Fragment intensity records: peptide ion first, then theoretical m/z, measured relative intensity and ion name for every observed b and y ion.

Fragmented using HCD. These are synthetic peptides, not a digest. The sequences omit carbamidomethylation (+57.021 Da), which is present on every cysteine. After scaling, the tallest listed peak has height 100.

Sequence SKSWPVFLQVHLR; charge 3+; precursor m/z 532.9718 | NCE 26
- (175.119,6) y1
- (213.135,2) y3 2+
- (216.134,26) b2
- (262.669,2) y4 2+
- (288.203,7) y2
- (293.653,4) b5 2+
- (303.166,4) b3
- (326.698,5) y5 2+
- (343.187,2) b6 2+
- (383.240,6) y6 2+
- (416.721,5) b7 2+
- (425.262,17) y3
- (456.774,10) y7 2+
- (473.263,4) b8 2+
- (489.246,9) b4
- (506.309,1) y8 2+
- (524.330,27) y4
- (537.293,7) b9 2+
- (554.835,100) y9 2+
- (586.298,2) b5
- (647.875,18) y10 2+
- (652.389,28) y5
- (655.356,2) b11 2+
- (685.367,14) b6
- (691.391,35) y11 2+
- (765.473,21) y6
- (832.435,13) b7
- (912.541,26) y7
- (945.519,4) b8
- (1011.610,4) y8
- (1073.578,2) b9
- (1108.663,12) y9

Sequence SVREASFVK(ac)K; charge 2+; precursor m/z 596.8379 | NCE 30
- (147.113,43) y1
- (187.108,3) b2
- (317.218,79) y2
- (343.209,5) b3
- (416.287,9) y3
- (438.732,1) b8 2+
- (472.251,3) b4
- (503.788,4) y8 2+
- (523.785,7) b9 2+
- (543.289,5) b5
- (563.355,4) y4
- (630.321,8) b6
- (650.387,4) y5
- (721.424,4) y6
- (777.389,38) b7
- (850.467,6) y7
- (876.457,100) b8
- (1006.568,2) y8
- (1046.563,60) b9

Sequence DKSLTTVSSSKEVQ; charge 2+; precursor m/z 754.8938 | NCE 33
- (147.076,100) y1
- (244.129,91) b2
- (246.145,48) y2
- (331.161,58) b3
- (375.187,5) y3
- (444.245,40) b4
- (503.282,27) y4
- (545.293,16) b5
- (567.804,2) b11 2+
- (590.314,33) y5
- (632.325,28) b12 2+
- (646.341,8) b6
- (677.346,21) y6
- (681.859,14) b13 2+
- (697.380,7) y13 2+
- (745.409,15) b7
- (764.378,53) y7
- (832.441,4) b8
- (863.447,20) y8
- (919.473,20) b9
- (964.495,23) y9
- (1006.505,3) b10
- (1065.542,29) y10
- (1134.600,5) b11
- (1178.626,10) y11
- (1263.643,7) b12
- (1265.658,12) y12
- (1362.711,3) b13